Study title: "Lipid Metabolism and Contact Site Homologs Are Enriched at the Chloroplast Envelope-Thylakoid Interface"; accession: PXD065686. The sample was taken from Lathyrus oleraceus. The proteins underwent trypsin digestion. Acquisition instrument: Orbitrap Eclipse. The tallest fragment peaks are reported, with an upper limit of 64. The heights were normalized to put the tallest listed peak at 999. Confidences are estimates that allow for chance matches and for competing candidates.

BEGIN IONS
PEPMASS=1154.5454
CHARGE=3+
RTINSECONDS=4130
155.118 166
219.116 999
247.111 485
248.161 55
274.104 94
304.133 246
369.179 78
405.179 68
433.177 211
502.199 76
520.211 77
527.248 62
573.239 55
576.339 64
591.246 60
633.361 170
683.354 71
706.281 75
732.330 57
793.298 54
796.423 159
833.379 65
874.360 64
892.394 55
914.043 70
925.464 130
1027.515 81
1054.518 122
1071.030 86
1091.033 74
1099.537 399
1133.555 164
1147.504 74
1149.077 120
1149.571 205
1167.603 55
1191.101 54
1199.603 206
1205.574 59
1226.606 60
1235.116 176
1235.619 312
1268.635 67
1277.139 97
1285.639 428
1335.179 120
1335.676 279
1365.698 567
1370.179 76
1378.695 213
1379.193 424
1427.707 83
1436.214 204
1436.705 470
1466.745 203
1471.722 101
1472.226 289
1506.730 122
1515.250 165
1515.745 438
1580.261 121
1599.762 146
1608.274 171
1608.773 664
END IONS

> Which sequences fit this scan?
M(+15.99)VGESADSVTATVGSGSSNNKTPTLEEYGTNLTK
Est. probability: 0.99
Other candidates: none found

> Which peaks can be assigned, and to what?
248.161 y2+, 576.339 y5+, 633.361 y6+, 796.423 y7+, 925.464 y8+, 1054.518 y9+, 1167.603 y10+, 1268.635 y11+, 1365.698 y12+, 683.354 y12++, 1466.745 y13+, 1027.515 y19++, 1071.030 y20++, 1099.537 y21++, 1149.077 y22++, 1199.603 y23++, 1235.116 y24++, 1285.639 y25++, 1335.179 y26++, 1378.695 y27++, 1436.214 y28++, 1471.722 y29++, 1515.250 y30++, 1608.274 y32++, 247.111 b2+, 304.133 b3+, 433.177 b4+, 520.211 b5+, 591.246 b6+, 706.281 b7+, 793.298 b8+, 1149.571 y10-H2O+, 1091.033 y21-NH3++, 1191.101 y23-NH3++, 1226.606 y24-NH3++, 1277.139 y25-NH3++, 1370.179 y27-NH3++, 1427.707 y28-NH3++, 1506.730 y30-NH3++, 1599.762 y32-NH3++, 369.179 b4-CH4SO+, 502.199 b5-H2O+, 527.248 b6-CH4SO+, 573.239 b6-H2O+, 874.360 b9-H2O+, 1147.504 b12-H2O+, 219.116 a2+, 274.104 GES internal, 1235.619 y24++ 13C, 1335.676 y26++ 13C, 1379.193 y27++ 13C, 1436.705 y28++ 13C, 1472.226 y29++ 13C, 1515.745 y30++ 13C

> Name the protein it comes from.
Chaperone protein ClpC, chloroplastic (P35100, Pisum sativum), residues 231 to 264 (shared; other genes: 1).

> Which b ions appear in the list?
b2, b3, b4, b5, b6, b7 and b8.

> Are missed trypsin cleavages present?
After K21; 1 in total.